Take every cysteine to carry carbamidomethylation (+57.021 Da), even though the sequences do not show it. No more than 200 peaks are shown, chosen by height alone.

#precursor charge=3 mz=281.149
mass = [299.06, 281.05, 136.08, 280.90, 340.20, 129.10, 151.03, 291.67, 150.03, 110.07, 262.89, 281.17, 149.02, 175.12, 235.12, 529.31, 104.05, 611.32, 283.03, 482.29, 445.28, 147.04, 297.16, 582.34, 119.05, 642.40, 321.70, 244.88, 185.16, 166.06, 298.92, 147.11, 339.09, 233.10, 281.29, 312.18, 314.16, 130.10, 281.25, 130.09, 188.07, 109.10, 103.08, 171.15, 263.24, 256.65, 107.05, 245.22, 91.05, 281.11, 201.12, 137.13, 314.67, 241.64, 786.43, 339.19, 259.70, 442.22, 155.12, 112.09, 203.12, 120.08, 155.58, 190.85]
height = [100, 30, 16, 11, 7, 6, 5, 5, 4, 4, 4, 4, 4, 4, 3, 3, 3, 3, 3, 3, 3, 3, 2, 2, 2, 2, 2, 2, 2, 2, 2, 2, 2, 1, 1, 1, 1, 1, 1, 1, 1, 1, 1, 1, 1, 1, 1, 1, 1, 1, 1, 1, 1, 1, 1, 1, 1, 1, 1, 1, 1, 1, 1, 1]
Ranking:
1. VMEGLHR	90%
Mods: none
Matched intensity: 8%
Bonds covered: 4 of 6
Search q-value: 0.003
Order taken from the database: V1-M2, G4-L5
Labelled peaks: M immonium 104.05, H immonium 110.07, R-NH3 immonium 112.09, y1 175.12, a2 203.12, y4 2+ 241.64, y5-H2O 2+ 297.16, y2 312.18, y4 482.29, y5 611.32

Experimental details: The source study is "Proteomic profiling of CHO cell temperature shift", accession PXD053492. Species of origin: Cricetulus griseus. The proteins had been digested by trypsin. Instrument used: Orbitrap Eclipse. Fragmentation used: HCD.